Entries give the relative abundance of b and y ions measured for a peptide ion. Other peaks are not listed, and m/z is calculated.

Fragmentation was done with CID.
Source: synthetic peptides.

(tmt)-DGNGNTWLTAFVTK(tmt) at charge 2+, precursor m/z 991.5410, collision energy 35
> 345.197=240 b1
> 376.276=360 y1
> 402.219=50 b2
> 477.323=739 y2
> 516.262=170 b3
> 573.283=110 b4
> 576.392=490 y3
> 687.326=410 b5
> 705.403=40 y10++
> 723.460=679 y4
> 788.374=420 b6
> 794.497=569 y5
> 819.446=10 y13++
> 895.545=999 y6
> 974.453=739 b7
> 1008.629=549 y7
> 1087.537=659 b8
> 1188.585=350 b9
> 1194.708=480 y8
> 1259.622=380 b10
> 1295.756=230 y9
> 1406.690=410 b11
> 1409.799=80 y10
> 1466.820=130 y11
> 1505.759=390 b12
> 1580.863=40 y12
> 1606.806=150 b13
> 1637.885=240 y13

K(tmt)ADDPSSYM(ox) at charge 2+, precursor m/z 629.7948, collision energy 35
> 329.117=290 y2
> 330.182=60 b4++
> 416.149=130 y3
> 429.302=50 b2
> 465.740=40 b7++
> 503.181=20 y4
> 544.329=110 b3
> 547.272=999 b8++
> 600.233=470 y5
> 659.356=559 b4
> 715.260=60 y6
> 756.409=40 b5
> 830.287=20 y7
> 843.441=260 b6
> 930.473=360 b7
> 1093.536=420 b8

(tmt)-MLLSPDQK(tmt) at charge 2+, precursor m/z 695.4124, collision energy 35
> 358.711=10 y4++
> 361.211=250 b1
> 376.276=70 y1
> 474.295=410 b2
> 504.334=999 y2
> 587.379=549 b3
> 619.361=40 y3
> 674.411=480 b4
> 716.414=450 y4
> 803.446=529 y5
> 886.491=809 b6
> 916.530=290 y6
> 1014.549=40 b7
> 1029.614=230 y7

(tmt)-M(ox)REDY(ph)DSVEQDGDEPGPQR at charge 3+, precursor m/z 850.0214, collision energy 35
> 331.678=30 b3++
> 389.192=90 b4++
> 400.230=30 y3
> 457.252=30 y4
> 485.715=10 y9++
> 510.707=40 b5++
> 554.305=999 y5
> 568.220=290 b6++
> 611.736=100 b7++
> 614.265=20 y11++
> 661.270=90 b8++
> 662.349=40 b3
> 683.347=609 y6
> 707.316=10 y13++
> 725.792=440 b9++
> 764.829=20 y14++
> 777.376=80 b4
> 789.821=240 b10++
> 798.374=130 y7
> 855.396=170 y8
> 875.845=60 b12++
> 886.344=30 y15++
> 933.359=799 b13++
> 970.422=210 y9
> 997.880=839 b14++
> 1020.406=10 b5
> 1046.406=10 b15++
> 1074.917=80 b16++
> 1086.429=30 y18++
> 1098.481=170 y10
> 1135.433=80 b6
> 1187.473=120 b18++
> 1222.465=20 b7
> 1227.524=140 y11
> 1321.533=50 b8
> 1326.592=30 y12
> 1413.624=180 y13
> 1450.576=50 b9
> 1771.681=30 y15

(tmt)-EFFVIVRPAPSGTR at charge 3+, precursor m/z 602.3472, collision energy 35
> 175.119=30 y1
> 259.140=20 y5++
> 333.188=10 y3
> 343.185=30 y7++
> 359.213=70 b1
> 420.220=20 y4
> 421.236=20 y8++
> 470.770=30 y9++
> 506.281=70 b2
> 517.273=120 y5
> 527.312=50 y10++
> 560.839=699 b7++
> 576.846=70 y11++
> 588.310=300 y6
> 644.884=160 b9++
> 650.380=90 y12++
> 653.350=180 b3
> 685.363=999 y7
> 693.411=30 b10++
> 723.914=400 y13++
> 736.927=150 b11++
> 752.418=460 b4
> 765.438=250 b12++
> 815.961=390 b13++
> 865.502=300 b5
> 964.570=90 b6

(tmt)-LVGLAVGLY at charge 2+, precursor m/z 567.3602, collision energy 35
> 182.081=80 y1
> 295.165=80 y2
> 352.187=240 y3
> 451.255=240 y4
> 522.292=80 y5
> 612.428=120 b4
> 683.465=280 b5
> 782.534=519 b6
> 839.555=999 b7
> 952.639=160 b8

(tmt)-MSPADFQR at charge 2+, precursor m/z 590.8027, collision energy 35
> 175.119=30 y1
> 303.178=10 y2
> 361.211=100 b1
> 448.243=120 b2
> 450.246=859 y3
> 565.273=10 y4
> 616.333=60 b4
> 731.360=999 b5
> 733.363=110 y6
> 820.395=130 y7
> 878.428=70 b6
> 1006.487=90 b7

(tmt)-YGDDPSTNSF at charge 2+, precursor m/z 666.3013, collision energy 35
> 253.118=357 y2
> 367.161=285 y3
> 393.234=71 b1
> 450.255=143 b2
> 468.209=214 y4
> 565.282=214 b3
> 652.294=571 y6
> 680.309=928 b4
> 767.321=71 y7
> 864.394=713 b6
> 965.441=785 b7
> 1079.484=999 b8
> 1166.516=143 b9

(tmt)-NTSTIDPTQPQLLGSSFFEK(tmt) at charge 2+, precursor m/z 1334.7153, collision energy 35
> 445.261=20 b2
> 505.318=20 y2
> 532.293=40 b3
> 633.341=80 b4
> 652.387=30 y3
> 746.425=100 b5
> 799.455=40 y4
> 861.452=999 b6
> 886.487=40 y5
> 973.519=40 y6
> 1030.541=220 y7
> 1059.552=40 b8
> 1143.625=140 y8
> 1187.611=240 b9
> 1256.709=70 y9
> 1284.663=10 b10
> 1384.767=10 y10
> 1412.722=30 b11
> 1481.820=549 y11
> 1525.806=40 b12
> 1609.879=30 y12
> 1638.890=80 b13
> 1695.911=10 b14
> 1710.926=10 y13
> 1782.943=10 b15
> 1807.979=699 y14
> 1923.006=90 y15

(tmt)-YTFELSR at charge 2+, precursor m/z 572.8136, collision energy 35
> 175.119=120 y1
> 262.151=20 y2
> 375.235=509 y3
> 393.234=160 b1
> 494.281=120 b2
> 504.278=30 y4
> 641.350=160 b3
> 651.346=100 y5
> 752.394=320 y6
> 770.392=999 b4
> 883.476=370 b5
> 970.508=260 b6